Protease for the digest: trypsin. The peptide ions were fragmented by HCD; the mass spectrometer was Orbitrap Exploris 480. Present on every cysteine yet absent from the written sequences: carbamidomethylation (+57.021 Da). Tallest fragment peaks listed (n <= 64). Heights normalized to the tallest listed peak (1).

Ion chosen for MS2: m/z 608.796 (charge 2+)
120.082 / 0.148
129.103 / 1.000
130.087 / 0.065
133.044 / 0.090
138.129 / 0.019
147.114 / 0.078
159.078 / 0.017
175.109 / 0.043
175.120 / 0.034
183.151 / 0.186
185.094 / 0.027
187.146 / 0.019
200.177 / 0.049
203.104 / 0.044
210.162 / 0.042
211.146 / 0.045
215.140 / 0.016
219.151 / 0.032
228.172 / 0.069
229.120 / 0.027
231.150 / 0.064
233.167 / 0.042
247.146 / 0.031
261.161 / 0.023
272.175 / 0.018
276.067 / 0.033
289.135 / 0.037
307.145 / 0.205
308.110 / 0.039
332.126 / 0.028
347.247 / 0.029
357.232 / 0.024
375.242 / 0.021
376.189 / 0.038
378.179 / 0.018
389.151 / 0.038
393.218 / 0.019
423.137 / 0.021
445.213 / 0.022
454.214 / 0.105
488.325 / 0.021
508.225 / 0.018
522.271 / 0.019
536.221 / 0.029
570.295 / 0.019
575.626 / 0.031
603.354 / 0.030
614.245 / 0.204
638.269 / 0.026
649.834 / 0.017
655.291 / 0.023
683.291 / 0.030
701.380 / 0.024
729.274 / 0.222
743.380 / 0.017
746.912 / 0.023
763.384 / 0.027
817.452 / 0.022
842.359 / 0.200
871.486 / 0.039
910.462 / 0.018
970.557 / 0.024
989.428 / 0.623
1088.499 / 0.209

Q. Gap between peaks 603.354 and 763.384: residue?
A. The observed gap, 160.030, agrees with the residue mass of cysteine (C) with carbamidomethylation, 160.031.

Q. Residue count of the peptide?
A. 9 residues.

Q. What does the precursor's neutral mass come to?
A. 1215.577 Da, the result of (m/z minus 1.00728) times 2.

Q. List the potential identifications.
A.
1. KVFLDCFCK (0.99)

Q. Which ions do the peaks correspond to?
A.
* 147.114 = y1
* 307.145 = y2
* 454.214 = y3
* 614.245 = y4
* 729.274 = y5
* 842.359 = y6
* 989.428 = y7
* 1088.499 = y8
* 228.172 = b2
* 375.242 = b3
* 488.325 = b4
* 603.354 = b5
* 763.384 = b6
* 910.462 = b7
* 129.103 = y1-H2O
* 130.087 = y1-NH3
* 289.135 = y2-H2O
* 210.162 = b2-H2O
* 211.146 = b2-NH3
* 357.232 = b3-H2O
* 200.177 = a2
* 347.247 = a3
* 219.151 = int. VF-CO
* 229.120 = int. LD
* 233.167 = int. FL-CO
* 247.146 = int. VF
* 261.161 = int. FL
* 276.067 = int. DC
* 308.110 = int. CF
* 376.189 = int. FLD
* 389.151 = int. LDC
* 423.137 = int. DCF
* 536.221 = int. FLDC
* 120.082 = immonium F
* 133.044 = immonium C(cam)

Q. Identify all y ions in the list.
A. y1, y2, y3, y4, y5, y6, y7 and y8.

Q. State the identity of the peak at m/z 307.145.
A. The peak at m/z 307.145 is y2: the last 2 residues (CK), charge 1+.

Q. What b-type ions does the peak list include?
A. b2, b3, b4, b5, b6 and b7.